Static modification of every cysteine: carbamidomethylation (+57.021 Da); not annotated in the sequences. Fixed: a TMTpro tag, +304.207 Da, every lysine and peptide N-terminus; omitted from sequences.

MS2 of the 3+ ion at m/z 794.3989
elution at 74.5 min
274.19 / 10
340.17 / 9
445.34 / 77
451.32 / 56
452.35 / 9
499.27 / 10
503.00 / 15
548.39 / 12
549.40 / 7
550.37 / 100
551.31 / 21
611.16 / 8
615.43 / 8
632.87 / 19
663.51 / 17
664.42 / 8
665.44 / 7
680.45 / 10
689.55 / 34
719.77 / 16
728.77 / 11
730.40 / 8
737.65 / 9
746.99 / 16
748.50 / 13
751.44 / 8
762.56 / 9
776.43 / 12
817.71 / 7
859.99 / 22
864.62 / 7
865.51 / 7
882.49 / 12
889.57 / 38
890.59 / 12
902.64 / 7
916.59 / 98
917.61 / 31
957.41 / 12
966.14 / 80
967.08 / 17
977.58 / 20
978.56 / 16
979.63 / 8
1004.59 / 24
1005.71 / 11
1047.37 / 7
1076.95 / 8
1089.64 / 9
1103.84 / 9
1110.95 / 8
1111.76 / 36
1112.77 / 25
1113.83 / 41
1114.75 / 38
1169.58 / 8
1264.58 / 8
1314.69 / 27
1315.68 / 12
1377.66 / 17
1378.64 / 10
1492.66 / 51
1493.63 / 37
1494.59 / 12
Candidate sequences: {"YFDSCN(deam)GDLDPEIVK": "95%"}
Mods: deamidation on N6
Calculated mass: 2380.1754 Da
Error: -0.2 ppm
Cleavages seen: 9 of 14
Fragment assignments: y5^2+ 445.34 | y1 451.32 | y1 13C 452.35 | y6^2+ 503.00 | y2 550.37 | y2 13C 551.31 | b2 615.43 | b8^2+ 632.87 | y3 663.51 | y3 13C 664.42 | b9-18^2+ 680.45 | b9^2+ 689.55 | b3 730.40 | b10^2+ 746.99 | b12^2+ 859.99 | y5 889.57 | y5 13C 890.59 | b13^2+ 916.59 | y14^2+ or b14-18^2+ 957.41 | b14^2+ 966.14 | b5 977.58 | b5 13C 978.56 | y6 1004.59 | y6 13C 1005.71 | b8 1264.58 | b9 1377.66 | b9 13C 1378.64 | b10 1492.66 | b10 13C 1493.63

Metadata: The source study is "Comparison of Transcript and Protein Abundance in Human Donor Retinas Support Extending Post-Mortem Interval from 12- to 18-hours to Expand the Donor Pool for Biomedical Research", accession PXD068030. Biological source: Homo sapiens. Conditions of this sample: material: retina (macular punch inferior to fovea); mixed in multiplex: post-mortem interval 12 h and 18 h, 7 donors; fraction: high pH fraction 21% acetonitrile. Proteolysis: trypsin. Setup: Orbitrap Eclipse, CID. Low-resolution MS/MS; allow 0.5 m/z on fragment masses.